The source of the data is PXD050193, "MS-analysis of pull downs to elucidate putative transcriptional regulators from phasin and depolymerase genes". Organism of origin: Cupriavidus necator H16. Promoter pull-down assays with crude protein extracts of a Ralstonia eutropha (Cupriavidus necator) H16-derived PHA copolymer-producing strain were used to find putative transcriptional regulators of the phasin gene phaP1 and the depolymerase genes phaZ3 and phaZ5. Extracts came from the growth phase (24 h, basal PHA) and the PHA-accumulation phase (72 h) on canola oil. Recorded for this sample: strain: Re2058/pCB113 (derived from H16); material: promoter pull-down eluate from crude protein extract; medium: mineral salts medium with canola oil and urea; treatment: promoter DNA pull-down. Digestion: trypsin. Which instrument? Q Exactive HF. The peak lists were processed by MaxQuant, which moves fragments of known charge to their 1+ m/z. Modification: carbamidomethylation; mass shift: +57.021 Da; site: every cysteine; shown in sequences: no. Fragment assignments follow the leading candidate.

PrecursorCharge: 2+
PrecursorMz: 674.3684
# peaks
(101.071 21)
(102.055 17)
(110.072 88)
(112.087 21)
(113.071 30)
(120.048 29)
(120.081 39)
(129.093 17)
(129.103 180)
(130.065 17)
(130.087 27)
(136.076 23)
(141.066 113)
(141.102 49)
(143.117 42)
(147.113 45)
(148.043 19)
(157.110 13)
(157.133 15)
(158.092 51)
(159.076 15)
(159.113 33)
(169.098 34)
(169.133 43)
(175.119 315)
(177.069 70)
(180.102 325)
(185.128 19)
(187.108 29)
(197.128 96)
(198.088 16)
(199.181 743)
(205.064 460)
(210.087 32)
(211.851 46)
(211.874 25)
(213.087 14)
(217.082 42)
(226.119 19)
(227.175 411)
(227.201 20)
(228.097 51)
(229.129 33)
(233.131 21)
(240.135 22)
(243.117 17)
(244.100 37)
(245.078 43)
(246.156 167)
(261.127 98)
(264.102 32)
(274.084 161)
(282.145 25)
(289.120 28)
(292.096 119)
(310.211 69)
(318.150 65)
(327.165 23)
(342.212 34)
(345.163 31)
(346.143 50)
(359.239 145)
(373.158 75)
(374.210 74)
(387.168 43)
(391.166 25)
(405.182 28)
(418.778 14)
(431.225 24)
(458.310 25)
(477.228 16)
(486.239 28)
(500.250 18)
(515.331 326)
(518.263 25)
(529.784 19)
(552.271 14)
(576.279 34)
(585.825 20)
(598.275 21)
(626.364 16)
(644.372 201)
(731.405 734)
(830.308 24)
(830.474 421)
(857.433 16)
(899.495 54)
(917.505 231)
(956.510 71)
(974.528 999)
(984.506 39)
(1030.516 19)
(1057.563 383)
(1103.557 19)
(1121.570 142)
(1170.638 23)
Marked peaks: 175.119 is y1 +R; 246.156 is y2 +A; 359.239 is y3 +I; 458.310 is y4 +V; 515.331 is y5 +G; 644.372 is y6 +E; 731.405 is y7 +S; 830.474 is y8 +V; 917.505 is y9 +S; 974.528 is y10 +G; 1121.570 is y11 +M[Oxidation]; 227.175 is b2 +LL; 374.210 is b3 +M[Oxidation]; 518.263 is b5 +GS; 158.092 is y1-NH3; 229.129 is y2-NH3; 342.212 is y3-NH3; 626.364 is y6-H2O; 899.495 is y9-H2O; 956.510 is y10-H2O; 1057.563 is y11-CH4SO; 1103.557 is y11-H2O; 310.211 is b3-CH4SO; 500.250 is b5-H2O; 199.181 is a2; 157.133 is int(IA-CO); 159.113 is int(SV-CO); 169.098 is int(SV-H2O); 177.069 is int(M[Oxidation]G-CO); 185.128 is int(IA); 187.108 is int(SV); 205.064 is int(M[Oxidation]G); 217.082 is int(SE); 233.131 is int(LM[Oxidation]-CO); 261.127 is int(LM[Oxidation]); 274.084 is int(M[Oxidation]GS-H2O); 292.096 is int(M[Oxidation]GS); 318.150 is int(LM[Oxidation]G); 391.166 is int(M[Oxidation]GSV); 405.182 is int(LM[Oxidation]GS); 102.055 is imm E; 112.087 is imm R-NH3
First choice: LLM[Oxidation]GSVSEGVIAR, 99%
Modified residues: oxidation on M3
Theoretical neutral mass: 1346.7228 Da
Backbone bonds with an ion: 11 of 12
From protein: Universal stress protein (PHG228, Q7WXA8)
Residues: 125-137
Organism: Cupriavidus necator
Measured neutral mass: 1346.722 Da